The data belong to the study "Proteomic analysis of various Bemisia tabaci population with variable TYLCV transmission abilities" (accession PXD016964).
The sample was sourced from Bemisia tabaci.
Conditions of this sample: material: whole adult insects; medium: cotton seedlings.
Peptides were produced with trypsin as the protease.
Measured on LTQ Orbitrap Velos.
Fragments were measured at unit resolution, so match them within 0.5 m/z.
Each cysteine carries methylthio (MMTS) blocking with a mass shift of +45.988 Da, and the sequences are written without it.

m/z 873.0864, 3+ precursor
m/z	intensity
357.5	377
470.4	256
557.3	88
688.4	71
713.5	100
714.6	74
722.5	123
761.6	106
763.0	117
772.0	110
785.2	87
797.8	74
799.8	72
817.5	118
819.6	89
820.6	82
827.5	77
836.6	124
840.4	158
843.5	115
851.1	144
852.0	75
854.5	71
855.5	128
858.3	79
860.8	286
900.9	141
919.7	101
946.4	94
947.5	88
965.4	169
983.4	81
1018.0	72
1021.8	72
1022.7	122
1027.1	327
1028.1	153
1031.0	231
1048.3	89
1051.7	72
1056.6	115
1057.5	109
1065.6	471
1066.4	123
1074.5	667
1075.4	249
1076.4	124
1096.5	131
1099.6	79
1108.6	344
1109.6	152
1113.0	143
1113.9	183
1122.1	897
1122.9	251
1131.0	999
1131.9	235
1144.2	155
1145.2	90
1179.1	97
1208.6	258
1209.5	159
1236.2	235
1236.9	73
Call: LFNISGHVNNPCTVEEEMSIPLK
Est. probability: 0.99
Mods: only the fixed ones; Elemental formula: C113H181N29O36S3; Calculated mass: 2616.2386 Da; Share of listed intensity explained: 50%; Bonds covered: 13 of 22; Protein: NADH dehydrogenase [ubiquinone] flavoprotein 1, mitochondrial (BEMITA_LOCUS1624, A0A9P0A0Z5); Protein positions: 289-311; Protein's organism: Bemisia tabaci
Explained peaks:
357.5	377	y3
470.4	256	y4
557.3	88	y5 or b5-H2O
688.4	71	y6
713.5	100	none
714.6	74	none
722.5	123	b13 2+
761.6	106	y13 2+
763.0	117	b14-H2O 2+
772.0	110	b14 2+
785.2	87	none
797.8	74	none
799.8	72	none
817.5	118	y7
819.6	89	none
820.6	82	none
827.5	77	b15-H2O 2+
836.6	124	b15 2+
840.4	158	none
843.5	115	none
851.1	144	none
852.0	75	none
854.5	71	none
855.5	128	none
858.3	79	none
860.8	286	none
900.9	141	b16 2+
919.7	101	none
946.4	94	y8
947.5	88	none
965.4	169	b17 2+ or b9-NH3
983.4	81	none
1018.0	72	none
1021.8	72	none
1022.7	122	none
1027.1	327	none
1028.1	153	none
1031.0	231	b18 2+
1048.3	89	none
1051.7	72	none
1056.6	115	none
1057.5	109	none
1065.6	471	y19 2+
1066.4	123	none
1074.5	667	b19 2+
1075.4	249	none
1076.4	124	none
1096.5	131	b10
1099.6	79	none
1108.6	344	none
1109.6	152	none
1113.0	143	none
1113.9	183	none
1122.1	897	y20 2+
1122.9	251	none
1131.0	999	b20 2+
1131.9	235	none
1144.2	155	none
1145.2	90	none
1179.1	97	y21 2+
1208.6	258	none
1209.5	159	none
1236.2	235	b22 2+
1236.9	73	none